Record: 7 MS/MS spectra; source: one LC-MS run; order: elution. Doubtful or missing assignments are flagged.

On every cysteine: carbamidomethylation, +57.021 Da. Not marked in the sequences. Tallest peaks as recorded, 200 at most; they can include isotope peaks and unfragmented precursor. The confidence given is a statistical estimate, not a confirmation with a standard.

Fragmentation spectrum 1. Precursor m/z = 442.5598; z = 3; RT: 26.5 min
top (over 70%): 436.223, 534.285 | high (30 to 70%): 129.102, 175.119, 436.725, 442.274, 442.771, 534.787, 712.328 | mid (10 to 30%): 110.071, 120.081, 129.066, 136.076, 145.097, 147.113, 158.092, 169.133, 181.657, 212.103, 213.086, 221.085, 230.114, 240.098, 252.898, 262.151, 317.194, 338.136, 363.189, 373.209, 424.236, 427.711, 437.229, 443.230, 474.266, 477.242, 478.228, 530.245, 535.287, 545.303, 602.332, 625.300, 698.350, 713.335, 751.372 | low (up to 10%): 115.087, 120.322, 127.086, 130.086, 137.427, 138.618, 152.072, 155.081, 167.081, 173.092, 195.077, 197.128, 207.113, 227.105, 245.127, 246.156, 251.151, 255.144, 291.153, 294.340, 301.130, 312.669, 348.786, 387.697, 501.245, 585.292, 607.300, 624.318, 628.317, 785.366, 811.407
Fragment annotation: 158.092 y1-NH3, 175.119 y1, 230.114 a2, 240.098 b2-H2O, 245.127 y5++, 246.156 y2, 317.194 y3, 338.136 b3-NH3, 387.697 y7++, 427.711 y8-NH3++, 436.223 y8++, 436.725 y8++ M+1, 437.229 y8++ M+2, 477.242 y9-NH3++, 534.285 y10++, 534.787 y10++ M+1, 535.287 y10++ M+2, 628.317 y6-NH3
ID: QEPVPERGDAAR with an M+1 precursor
Confidence in the match: near certain, 99%
Theoretical neutral mass: 1323.6531 Da; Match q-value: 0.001

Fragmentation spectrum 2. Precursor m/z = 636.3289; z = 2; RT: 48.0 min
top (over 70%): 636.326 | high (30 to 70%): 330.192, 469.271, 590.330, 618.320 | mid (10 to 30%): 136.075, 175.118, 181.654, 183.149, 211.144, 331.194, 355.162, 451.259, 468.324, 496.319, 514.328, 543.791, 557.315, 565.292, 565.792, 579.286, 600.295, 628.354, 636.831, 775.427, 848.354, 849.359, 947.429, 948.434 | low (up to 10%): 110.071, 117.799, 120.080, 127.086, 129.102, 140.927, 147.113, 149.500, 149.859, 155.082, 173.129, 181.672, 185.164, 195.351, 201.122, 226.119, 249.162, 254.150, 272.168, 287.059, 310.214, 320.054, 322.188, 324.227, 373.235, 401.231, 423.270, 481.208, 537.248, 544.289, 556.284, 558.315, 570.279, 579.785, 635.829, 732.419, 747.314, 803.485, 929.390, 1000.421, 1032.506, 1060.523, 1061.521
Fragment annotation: 110.071 imm H, 129.102 y1-H2O, 147.113 y1, 183.149 a2, 211.144 b2, 324.227 b3, 570.279 y10-H2O++, 579.286 y10++, 579.785 y10++ M+1, 635.829 prec++, 636.326 prec++ M+1, 636.831 prec++ M+2, 747.314 y6, 848.354 y7, 849.359 y7 M+1, 947.429 y8, 948.434 y8 M+1, 1060.523 y9, 1061.521 y9 M+1
ID: LPLVTCSTDHK with an M+1 precursor
Confidence in the match: near certain, 99%
Theoretical neutral mass: 1269.6387 Da; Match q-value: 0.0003

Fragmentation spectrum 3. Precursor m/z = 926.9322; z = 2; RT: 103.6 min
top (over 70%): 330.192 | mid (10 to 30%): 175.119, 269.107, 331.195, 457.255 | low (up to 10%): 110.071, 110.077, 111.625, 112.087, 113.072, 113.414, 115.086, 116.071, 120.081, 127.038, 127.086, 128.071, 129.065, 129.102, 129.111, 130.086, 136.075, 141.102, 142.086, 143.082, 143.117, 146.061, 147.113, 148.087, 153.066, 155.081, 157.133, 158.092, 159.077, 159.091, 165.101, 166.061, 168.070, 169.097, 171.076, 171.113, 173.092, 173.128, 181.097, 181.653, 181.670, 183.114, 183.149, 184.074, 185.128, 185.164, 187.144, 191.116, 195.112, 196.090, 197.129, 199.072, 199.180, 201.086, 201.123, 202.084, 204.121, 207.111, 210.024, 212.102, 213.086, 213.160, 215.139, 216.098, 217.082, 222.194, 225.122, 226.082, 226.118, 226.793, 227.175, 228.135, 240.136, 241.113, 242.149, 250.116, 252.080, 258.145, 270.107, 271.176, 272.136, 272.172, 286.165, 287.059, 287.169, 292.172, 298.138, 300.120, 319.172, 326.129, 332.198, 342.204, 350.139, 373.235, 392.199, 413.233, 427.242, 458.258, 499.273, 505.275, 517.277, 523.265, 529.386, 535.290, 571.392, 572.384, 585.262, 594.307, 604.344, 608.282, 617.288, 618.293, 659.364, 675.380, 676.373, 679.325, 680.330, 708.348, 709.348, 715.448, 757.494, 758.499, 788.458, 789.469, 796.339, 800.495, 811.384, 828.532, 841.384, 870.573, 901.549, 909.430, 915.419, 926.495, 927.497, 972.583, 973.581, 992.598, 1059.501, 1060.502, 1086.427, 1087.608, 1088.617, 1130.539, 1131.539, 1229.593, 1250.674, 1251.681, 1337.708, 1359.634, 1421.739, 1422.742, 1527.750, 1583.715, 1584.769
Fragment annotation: 110.071 imm H, 112.087 imm R-NH3, 120.081 imm F, 158.092 y1-NH3, 175.119 y1, 241.113 a2, 269.107 b2, 270.107 b2 M+1, 298.138 a3, 326.129 b3, 392.199 y3-NH3, 505.275 y4-NH3, 811.384 y6, 1059.501 y8, 1060.502 y8 M+1, 1130.539 y9, 1131.539 y9 M+1, 1229.593 y10
ID: MHGPAEVAFTCELFSR with an M+1 precursor
Confidence in the match: likely, 70%

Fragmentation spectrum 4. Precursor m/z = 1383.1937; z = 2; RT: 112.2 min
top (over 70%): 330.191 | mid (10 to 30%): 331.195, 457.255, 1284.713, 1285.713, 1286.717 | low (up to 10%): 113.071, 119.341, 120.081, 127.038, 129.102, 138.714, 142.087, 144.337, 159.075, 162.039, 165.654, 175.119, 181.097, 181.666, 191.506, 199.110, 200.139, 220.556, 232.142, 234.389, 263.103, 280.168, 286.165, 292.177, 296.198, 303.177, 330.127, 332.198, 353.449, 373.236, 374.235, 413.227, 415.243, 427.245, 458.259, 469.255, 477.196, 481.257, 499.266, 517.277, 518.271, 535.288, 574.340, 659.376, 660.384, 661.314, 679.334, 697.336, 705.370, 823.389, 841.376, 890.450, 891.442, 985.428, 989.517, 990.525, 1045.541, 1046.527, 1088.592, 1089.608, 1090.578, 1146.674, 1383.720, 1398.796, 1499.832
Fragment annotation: 120.081 imm F, 175.119 y1, 232.142 y2, 263.103 b2, 303.177 y3, 477.196 b4, 574.340 y6, 705.370 y7, 890.450 y9, 989.517 y10, 990.525 y10 M+1, 1088.592 y11, 1284.713 y13, 1285.713 y13 M+1, 1286.717 y13 M+2
ID: FDVDLSTADGSGTTIPVVVANMTAVAGR with an M+1 precursor
Confidence in the match: very likely, 90%
Theoretical neutral mass: 2763.3749 Da; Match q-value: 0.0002

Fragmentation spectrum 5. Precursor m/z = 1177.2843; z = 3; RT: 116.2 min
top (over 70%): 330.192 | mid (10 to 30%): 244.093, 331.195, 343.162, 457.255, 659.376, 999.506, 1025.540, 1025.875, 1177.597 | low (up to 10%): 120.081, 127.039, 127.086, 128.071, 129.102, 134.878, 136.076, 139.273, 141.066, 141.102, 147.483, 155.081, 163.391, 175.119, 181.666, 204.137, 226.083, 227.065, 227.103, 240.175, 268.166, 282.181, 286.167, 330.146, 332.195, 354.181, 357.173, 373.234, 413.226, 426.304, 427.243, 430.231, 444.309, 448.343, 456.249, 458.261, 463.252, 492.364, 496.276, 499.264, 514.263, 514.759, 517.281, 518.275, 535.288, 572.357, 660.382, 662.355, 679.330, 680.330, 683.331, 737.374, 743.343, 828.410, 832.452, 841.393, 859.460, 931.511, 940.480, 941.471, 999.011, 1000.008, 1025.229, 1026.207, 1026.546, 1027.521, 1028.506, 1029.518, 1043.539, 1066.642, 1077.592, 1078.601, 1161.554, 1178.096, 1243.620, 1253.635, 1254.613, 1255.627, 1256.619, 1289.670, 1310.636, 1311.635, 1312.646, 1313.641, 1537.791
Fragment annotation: 136.076 imm Y, 175.119 y1, 226.083 b2-H2O, 227.065 b2-NH3, 244.093 b2, 343.162 b3, 430.231 y7++, 456.249 b4, 514.263 y9-H2O++, 535.288 b5-H2O, 859.460 y7, 941.471 y17-H2O++, 999.011 y18++, 999.506 y18++ M+1, 1000.008 y18++ M+2, 1027.521 y9-H2O, 1028.506 y9-NH3, 1029.518 y9-NH3 M+1
ID: DQVIPPTLNLVNLDPEIDLDVVAGEPRPGNYR with an M+1 precursor
Confidence in the match: toss-up, 55%

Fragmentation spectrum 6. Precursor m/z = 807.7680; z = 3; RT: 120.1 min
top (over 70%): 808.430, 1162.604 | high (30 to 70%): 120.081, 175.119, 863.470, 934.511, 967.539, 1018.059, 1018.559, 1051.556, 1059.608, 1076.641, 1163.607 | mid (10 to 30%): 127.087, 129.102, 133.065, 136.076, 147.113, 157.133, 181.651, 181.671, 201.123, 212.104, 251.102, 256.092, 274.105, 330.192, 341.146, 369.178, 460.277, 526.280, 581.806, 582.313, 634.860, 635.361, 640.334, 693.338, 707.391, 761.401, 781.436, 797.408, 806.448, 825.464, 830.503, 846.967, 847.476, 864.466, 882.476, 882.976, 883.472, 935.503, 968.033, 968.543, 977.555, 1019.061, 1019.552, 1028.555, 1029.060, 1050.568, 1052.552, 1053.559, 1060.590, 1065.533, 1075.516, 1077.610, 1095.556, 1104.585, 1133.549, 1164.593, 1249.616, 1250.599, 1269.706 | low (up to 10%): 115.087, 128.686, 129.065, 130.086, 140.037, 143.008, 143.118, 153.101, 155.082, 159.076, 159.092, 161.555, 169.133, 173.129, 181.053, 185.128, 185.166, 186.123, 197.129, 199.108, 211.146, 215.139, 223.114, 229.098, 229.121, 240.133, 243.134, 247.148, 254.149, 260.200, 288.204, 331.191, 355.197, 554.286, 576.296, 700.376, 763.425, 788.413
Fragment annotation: 129.102 y1-H2O, 130.086 y1-NH3, 147.113 y1, 256.092 b3-H2O, 260.200 y2, 274.105 b3, 369.178 b4-H2O, 460.277 y4, 640.334 b7-H2O, 788.413 y16-H2O++, 830.503 y8, 846.967 y17++, 847.476 y17++ M+1, 882.476 y18++, 882.976 y18++ M+1, 883.472 y18++ M+2, 967.539 y20++, 968.033 y20++ M+1, 968.543 y20++ M+2, 1018.059 y21++, 1018.559 y21++ M+1, 1019.061 y21++ M+2, 1059.608 y10, 1249.616 b14
ID: DGTITGLAVEAGAAITQGTVLAEIK plus a sodium ion in place of a proton (+21.982 Da), site not determined
Confidence in the match: toss-up, 40%

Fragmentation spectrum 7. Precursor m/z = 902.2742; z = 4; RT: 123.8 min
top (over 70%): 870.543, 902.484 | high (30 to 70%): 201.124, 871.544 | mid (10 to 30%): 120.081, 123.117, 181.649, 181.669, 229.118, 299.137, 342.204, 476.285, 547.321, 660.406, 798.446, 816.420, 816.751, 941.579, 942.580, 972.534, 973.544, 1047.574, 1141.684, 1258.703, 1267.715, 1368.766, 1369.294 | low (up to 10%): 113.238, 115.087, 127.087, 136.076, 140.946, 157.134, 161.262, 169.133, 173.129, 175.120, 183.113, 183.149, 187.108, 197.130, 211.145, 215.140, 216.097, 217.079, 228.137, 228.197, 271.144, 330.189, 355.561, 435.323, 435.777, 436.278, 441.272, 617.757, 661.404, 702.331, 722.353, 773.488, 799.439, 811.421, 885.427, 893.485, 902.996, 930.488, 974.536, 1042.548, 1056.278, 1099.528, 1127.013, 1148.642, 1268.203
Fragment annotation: 120.081 imm F, 175.120 y1, 183.149 internal-LP-CO, 197.130 internal-TL-H2O, 201.124 a2, 211.145 internal-LP, 215.140 internal-TL, 216.097 internal-TN, 229.118 b2, 342.204 b3, 435.777 y8++, 436.278 y8++ M+1, 441.272 b4, 476.285 y4, 547.321 y5, 660.406 y6, 661.404 y6 M+1, 773.488 y7, 870.543 y8, 871.544 y8 M+1, 941.579 y9, 942.580 y9 M+1
ID: EVIVTNTLPIGEDKRFPQLTVLSIAPLLASTIR with an M+1 precursor
Confidence in the match: very likely, 85%
Theoretical neutral mass: 3604.0604 Da; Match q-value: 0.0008

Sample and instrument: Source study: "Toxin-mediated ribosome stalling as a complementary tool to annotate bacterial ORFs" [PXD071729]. Derived from Mycobacterium tuberculosis H37Rv. The proteins underwent trypsin digestion. The mass spectrometer was Orbitrap Eclipse.